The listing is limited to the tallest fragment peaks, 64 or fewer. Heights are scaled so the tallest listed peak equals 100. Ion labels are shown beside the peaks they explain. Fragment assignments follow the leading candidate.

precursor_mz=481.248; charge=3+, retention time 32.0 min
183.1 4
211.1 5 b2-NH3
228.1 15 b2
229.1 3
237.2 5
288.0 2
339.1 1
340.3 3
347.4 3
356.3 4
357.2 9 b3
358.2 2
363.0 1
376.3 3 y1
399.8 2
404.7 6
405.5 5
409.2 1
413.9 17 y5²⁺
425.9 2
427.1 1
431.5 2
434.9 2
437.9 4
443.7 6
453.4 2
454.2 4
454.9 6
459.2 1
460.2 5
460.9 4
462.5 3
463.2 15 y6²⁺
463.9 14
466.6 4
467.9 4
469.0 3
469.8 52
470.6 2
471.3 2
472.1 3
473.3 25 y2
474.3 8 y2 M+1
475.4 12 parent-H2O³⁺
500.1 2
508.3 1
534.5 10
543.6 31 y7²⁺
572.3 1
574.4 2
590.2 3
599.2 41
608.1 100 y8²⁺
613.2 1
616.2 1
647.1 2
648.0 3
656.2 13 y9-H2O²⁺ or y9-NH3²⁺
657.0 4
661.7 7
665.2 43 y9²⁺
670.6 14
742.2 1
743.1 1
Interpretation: LNEC[Carbamidomethyl]VDHTPK[TMT6plex] - near certain
PTMs: carbamidomethylation on C4 and a TMT 6/10/11-plex tag on K10
Molecular formula: C58[13C]4H101N16[15N]O20S
Intensity explained: 53%
Bonds covered: 7 of 9
From protein: Glutathione S-transferase omega-1 (GSTO1, P78417)
Position in protein: 189-198
Neutral mass: 1440.722 Da
Order not fixed by the main ion series: D6-T8

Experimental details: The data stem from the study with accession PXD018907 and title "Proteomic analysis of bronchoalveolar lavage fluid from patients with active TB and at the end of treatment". The sample material stems from Homo sapiens. BALF supernatant filtered, concentrated, albumin/IgG depleted, acetone precipitated, FASP trypsin digestion, TMT 10-plex labelling, pooled, C18 StageTip high-pH fractionation (10 fractions); nanoLC C18, Orbitrap Fusion Lumos, positive DDA SPS-MS3. Sample conditions: material: bronchoalveolar lavage fluid supernatant; mixed groups: active TB pretreatment and end of treatment in one TMT set; extract: albumin and IgG depleted, C18 StageTip fractionated peptides; fraction: fraction 1. Proteolysis: trypsin. The spectra come from Orbitrap Fusion Lumos, and fragmentation was by CID. MS2 resolution: low (0.5 m/z tolerance).